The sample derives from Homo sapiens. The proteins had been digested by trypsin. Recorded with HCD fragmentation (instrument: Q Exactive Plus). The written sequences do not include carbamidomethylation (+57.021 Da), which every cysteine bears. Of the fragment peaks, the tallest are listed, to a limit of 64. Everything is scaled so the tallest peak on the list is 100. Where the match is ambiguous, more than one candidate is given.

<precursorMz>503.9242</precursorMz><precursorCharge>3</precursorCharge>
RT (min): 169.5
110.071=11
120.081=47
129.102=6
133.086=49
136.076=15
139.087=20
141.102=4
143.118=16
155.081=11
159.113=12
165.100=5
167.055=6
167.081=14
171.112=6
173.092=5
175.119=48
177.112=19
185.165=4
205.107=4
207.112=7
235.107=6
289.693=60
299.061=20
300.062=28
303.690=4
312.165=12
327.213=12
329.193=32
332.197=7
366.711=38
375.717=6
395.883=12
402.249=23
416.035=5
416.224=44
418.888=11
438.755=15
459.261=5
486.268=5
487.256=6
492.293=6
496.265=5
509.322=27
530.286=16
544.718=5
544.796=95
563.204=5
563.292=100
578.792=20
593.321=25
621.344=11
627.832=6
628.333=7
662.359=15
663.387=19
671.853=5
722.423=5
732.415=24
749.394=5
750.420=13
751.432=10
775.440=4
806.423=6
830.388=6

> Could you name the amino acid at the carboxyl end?
That is arginine (R).

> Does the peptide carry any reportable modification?
Yes, it carries phosphorylation on S5.

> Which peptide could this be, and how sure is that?
RAVLS[Phospho]PGSVFSPGR - 99%

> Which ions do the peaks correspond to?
{"120.081": "immonium F", "165.100": "y3²⁺", "175.119": "y1", "303.690": "b6-H3PO4²⁺", "312.165": "y3-NH3", "327.213": "b3", "329.193": "y3", "332.197": "b7-H3PO4²⁺", "375.717": "b8-H3PO4²⁺", "416.224": "y4", "509.322": "b5-H3PO4", "563.292": "y5", "662.359": "y6", "663.387": "b7-H3PO4", "749.394": "y7", "750.420": "b8-H3PO4", "830.388": "b8-H2O"}

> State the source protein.
Inositol-trisphosphate 3-kinase B (ITPKB, P27987), residues 39 to 52.

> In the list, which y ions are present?
y1, y3, y4, y5, y6 and y7.

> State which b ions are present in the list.
b3.

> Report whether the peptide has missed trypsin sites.
The number of missed sites is 1: after R1.